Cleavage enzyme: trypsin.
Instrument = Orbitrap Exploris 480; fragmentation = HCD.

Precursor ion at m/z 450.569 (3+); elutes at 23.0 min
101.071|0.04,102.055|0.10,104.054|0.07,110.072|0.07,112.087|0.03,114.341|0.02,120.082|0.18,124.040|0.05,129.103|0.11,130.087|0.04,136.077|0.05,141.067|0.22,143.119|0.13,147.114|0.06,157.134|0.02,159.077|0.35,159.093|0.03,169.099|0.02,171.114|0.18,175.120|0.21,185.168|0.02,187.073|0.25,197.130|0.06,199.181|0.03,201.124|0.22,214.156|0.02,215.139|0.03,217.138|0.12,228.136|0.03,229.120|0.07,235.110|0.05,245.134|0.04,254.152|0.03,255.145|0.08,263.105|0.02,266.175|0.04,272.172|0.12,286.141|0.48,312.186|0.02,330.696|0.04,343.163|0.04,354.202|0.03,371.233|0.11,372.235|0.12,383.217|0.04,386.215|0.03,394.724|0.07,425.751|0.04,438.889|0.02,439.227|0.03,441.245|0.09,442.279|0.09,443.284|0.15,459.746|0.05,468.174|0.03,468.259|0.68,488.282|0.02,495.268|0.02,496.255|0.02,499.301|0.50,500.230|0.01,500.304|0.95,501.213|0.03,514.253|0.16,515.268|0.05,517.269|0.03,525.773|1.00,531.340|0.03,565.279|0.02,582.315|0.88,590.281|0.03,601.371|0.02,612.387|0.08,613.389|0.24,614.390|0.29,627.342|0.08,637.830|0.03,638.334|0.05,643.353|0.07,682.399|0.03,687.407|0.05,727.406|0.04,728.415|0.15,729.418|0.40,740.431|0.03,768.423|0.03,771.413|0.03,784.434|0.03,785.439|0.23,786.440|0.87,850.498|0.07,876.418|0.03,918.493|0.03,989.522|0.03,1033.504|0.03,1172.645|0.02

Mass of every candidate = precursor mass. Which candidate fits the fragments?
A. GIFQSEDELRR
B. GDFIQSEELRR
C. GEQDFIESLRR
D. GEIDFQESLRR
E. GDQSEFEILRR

The answer is D. Matched b and y ion counts: 3 for A, 1 for B, 6 for C, 9 for D and 1 for E.

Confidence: 99%
Ions assigned:
  525.773 y8^2+
  582.315 y9^2+
  468.259 y7^2+
  159.077 a2
  187.073 b2
  175.120 y1
  120.082 immonium F
  102.055 immonium E
  643.353 y5-NH3
  394.724 y6^2+
  459.746 y7-NH3^2+
  101.071 immonium Q
  266.175 y4^2+
  330.696 y5^2+
  112.087 immonium R-NH3
  771.413 y6-NH3
  637.830 y10-H2O^2+
  918.493 y7-NH3
  1033.504 y8-NH3
  531.340 y4
  386.215 y6-NH3^2+
Looks chimeric with: LGDIGGIPR [z=2] - b2 171.114, y2 272.172, b3 286.141, y4 442.279, y5 499.301, y6 612.387, y8 784.434